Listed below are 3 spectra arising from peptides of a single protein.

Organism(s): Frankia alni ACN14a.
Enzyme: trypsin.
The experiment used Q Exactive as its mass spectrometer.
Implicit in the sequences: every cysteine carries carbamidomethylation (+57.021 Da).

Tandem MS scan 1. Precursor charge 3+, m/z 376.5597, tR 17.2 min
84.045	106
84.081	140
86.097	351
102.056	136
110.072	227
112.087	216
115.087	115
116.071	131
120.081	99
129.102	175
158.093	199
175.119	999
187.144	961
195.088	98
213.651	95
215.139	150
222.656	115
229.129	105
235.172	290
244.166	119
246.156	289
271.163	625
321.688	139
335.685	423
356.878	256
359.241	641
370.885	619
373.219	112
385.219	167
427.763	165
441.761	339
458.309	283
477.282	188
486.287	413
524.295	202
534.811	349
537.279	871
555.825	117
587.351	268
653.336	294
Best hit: RLRDEVLAR (99%)
Ions assigned: y1 175.12, y2 246.16, y3 359.24, y4 458.31, y5 587.35, y8++ 486.29, b3++ 213.65, b4++ 271.16, b5++ 335.69, b6++ 385.22, b7++ 441.76, b8++ 477.28, y1-NH3 158.09, y2-NH3 229.13, b4-NH3 524.30, b5-NH3 653.34, parent-NH3+++ 370.89, immonium E-H2O 84.05, immonium L/I 86.10, immonium E 102.06, immonium R-NH3 112.09

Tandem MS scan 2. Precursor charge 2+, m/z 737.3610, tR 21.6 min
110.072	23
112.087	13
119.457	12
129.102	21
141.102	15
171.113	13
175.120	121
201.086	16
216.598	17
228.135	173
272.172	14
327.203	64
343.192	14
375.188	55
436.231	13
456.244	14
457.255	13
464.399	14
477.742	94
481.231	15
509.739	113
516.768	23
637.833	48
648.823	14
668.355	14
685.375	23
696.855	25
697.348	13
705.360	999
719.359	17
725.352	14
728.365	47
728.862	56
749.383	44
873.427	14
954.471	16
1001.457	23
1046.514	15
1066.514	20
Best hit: LNVEGPDEAAM(ox)RR (99%)
Ions assigned: y1 175.12, y6 749.38, y6++ 375.19, y8++ 481.23, y9++ 509.74, b2 228.14, b3 327.20, b4 456.24, b7 725.35, y6-CH4SO 685.38, y6-CH4SO++ 343.19, y9-NH3 1001.46, y9-CH4SO++ 477.74, parent-CH4SO++ 705.36, parent-H2O++ 728.37, immonium R-NH3 112.09, parent-H2O++ isotope 728.86

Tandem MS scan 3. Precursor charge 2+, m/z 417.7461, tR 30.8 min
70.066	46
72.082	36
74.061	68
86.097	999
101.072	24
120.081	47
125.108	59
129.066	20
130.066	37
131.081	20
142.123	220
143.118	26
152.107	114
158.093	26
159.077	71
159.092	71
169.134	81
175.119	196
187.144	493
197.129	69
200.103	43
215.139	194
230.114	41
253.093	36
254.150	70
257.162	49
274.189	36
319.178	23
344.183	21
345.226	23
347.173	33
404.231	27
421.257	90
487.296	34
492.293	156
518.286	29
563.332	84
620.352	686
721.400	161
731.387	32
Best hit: LTGAAFVR (99%)
Ions assigned: y1 175.12, y2 274.19, y3 421.26, y4 492.29, y5 563.33, y6 620.35, y7 721.40, b2 215.14, y1-NH3 158.09, y2-NH3 257.16, y3-NH3 404.23, b2-H2O 197.13, b3-H2O 254.15, a2 187.14, GA-CO internal 101.07, GA internal 129.07, TG-CO internal 131.08, TG internal 159.08, GAA internal 200.10, TGA internal 230.11, GAAF internal 347.17, immonium V 72.08, immonium T 74.06, immonium L/I 86.10, immonium F 120.08

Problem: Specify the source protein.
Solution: Phosphohexose mutases (manB, Q0RR89).

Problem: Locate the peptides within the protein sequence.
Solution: LTGAAFVR (28-35), LNVEGPDEAAMRR (425-437), RLRDEVLAR (437-445).

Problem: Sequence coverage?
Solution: covered=29; length=452 residues; coverage=6%